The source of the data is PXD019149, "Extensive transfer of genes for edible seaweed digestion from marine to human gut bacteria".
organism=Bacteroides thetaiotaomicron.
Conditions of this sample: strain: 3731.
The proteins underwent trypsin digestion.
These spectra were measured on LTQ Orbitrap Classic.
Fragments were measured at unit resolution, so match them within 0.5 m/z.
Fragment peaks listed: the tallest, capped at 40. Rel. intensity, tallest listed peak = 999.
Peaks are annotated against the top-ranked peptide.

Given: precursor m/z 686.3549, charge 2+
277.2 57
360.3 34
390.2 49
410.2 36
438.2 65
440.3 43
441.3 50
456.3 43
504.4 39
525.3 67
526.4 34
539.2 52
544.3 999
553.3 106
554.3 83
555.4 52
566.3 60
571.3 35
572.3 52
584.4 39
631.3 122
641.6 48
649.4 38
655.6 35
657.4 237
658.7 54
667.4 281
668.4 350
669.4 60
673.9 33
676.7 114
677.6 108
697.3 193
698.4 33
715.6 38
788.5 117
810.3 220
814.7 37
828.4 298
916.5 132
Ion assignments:
390.2 → y(3) +TNR
544.3 → y(5) +PG
657.4 → y(6) +L
788.5 → y(7) +M
916.5 → y(8) +Q
572.3 → y(11)(2+) +GGL
456.3 → b(5)
584.4 → b(6) +Q
828.4 → b(8) +ML
438.2 → b(5)-18
566.3 → b(6)-18
697.3 → b(7)-18
Proposed sequence: EVGGLQMLPGTNR (0.99)
Molecular formula: C57H98N18O19S; Error: -1.7 ppm; Intensity explained: 50%; Cleavages seen: 6 of 12; Stretches of unproven order: E1-V2, G3-L5, P9-G10, T11-R13